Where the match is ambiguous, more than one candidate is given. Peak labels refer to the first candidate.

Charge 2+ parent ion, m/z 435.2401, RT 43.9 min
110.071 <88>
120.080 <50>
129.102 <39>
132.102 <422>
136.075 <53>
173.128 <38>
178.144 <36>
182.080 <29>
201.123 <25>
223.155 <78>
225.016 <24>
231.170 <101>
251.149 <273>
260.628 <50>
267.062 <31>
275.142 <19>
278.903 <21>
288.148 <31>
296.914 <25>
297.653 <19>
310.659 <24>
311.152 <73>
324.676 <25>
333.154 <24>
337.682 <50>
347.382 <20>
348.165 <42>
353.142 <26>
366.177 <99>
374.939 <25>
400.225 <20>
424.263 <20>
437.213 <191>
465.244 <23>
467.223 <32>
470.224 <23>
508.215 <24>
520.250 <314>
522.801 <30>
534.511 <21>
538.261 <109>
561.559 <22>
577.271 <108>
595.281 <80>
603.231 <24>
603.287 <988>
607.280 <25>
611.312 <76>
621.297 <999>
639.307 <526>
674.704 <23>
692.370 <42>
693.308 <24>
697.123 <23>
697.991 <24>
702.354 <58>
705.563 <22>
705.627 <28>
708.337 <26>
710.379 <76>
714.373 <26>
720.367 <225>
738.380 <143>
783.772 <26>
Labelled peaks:
mz,ion
132.102,y(1)
231.170,y(2)
251.149,b(2)
366.177,b(3)
437.213,b(4)
538.261,b(5)
639.307,b(6)
738.380,b(7)
348.165,b(3)-H2O
520.250,b(5)-H2O
260.628,b(5)-H2O^2+
621.297,b(6)-H2O
311.152,b(6)-H2O^2+
720.367,b(7)-H2O
223.155,a(2)
611.312,a(6)
710.379,a(7)
173.128,TV-CO internal
201.123,TV internal
110.071,H immonium
ID: HLDATTVL
Estimated confidence: firm
Mods: none | Elemental formula: C38H64N10O13 | Monoisotopic mass: 868.4654 Da | Cleavages seen: 6 of 7 | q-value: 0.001 | Source protein: ATP synthase F(1) complex subunit beta, mitochondrial (ATP5F1B, P06576) | Taxon: Homo sapiens

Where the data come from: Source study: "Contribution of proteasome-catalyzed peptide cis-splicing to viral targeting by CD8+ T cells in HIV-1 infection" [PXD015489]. Organism(s): Homo sapiens. Sample conditions: strain: C8166; material: T cell line cells; treatment: HIV-1 IIIB infection; extract: HLA class I-bound peptides (W6/32 immunoprecipitation). Peptides analyzed as is, no protease digest. Data acquired on Orbitrap Fusion Lumos.